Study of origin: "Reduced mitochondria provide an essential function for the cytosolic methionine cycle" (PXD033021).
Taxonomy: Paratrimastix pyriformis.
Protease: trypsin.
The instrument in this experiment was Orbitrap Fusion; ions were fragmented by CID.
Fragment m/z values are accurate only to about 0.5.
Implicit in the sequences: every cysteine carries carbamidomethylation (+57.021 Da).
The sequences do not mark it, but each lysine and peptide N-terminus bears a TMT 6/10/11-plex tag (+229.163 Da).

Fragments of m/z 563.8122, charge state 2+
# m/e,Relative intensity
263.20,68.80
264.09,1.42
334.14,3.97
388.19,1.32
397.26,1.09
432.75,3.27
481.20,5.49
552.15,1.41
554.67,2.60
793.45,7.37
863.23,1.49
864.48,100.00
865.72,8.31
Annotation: 263.20: y2+, 334.14: y3+, 793.45: b5+, 864.48: b6+, 554.67: prec-H2O++
Rank 1: IFMTAAPF
Confidence: leaning, 80%
Lower-ranked matches: anything else (doubtful, 20%)
Precursor neutral mass: 1125.610 Da